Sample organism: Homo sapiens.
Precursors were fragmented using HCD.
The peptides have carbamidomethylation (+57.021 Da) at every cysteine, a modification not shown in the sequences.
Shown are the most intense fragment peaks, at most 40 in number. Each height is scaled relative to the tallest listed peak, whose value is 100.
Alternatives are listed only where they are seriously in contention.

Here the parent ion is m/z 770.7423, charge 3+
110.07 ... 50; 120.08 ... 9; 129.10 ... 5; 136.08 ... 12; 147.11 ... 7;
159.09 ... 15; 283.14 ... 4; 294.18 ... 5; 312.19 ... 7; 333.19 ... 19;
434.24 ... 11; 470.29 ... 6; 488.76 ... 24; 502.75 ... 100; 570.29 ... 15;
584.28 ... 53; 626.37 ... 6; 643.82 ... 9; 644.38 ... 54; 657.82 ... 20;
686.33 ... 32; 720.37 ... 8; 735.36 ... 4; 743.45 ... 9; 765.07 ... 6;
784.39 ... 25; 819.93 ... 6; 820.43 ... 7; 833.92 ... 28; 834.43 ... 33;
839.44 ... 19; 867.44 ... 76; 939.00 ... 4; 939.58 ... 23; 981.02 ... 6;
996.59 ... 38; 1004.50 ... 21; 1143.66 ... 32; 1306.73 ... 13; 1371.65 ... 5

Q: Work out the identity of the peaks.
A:
110.07 imm. H
120.08 imm. F
129.10 y1-H2O
136.08 imm. Y
147.11 y1
159.09 imm. W
294.18 int. PLT-H2O
312.19 int. PLT
333.19 y2
434.24 y3
470.29 y8^2
502.75 b8^2
584.28 b9^2
626.37 y5-H2O
644.38 y5
657.82 b10^2
686.33 b11^2
720.37 b6
743.45 y6
765.07 precursor-NH3^3
784.39 b13^2
833.92 b14^2
834.43 b14^2 isotope
839.44 y14^2
867.44 b7
939.00 b16^2
939.58 y8
996.59 y9
1004.50 b8
1143.66 y10
1306.73 y11
1371.65 b11

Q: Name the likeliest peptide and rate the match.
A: RLFESSFHYFGPVVPLTWK
Probability: 99%

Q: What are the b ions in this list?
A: b6, b7, b8, b9, b10, b11, b13, b14 and b16.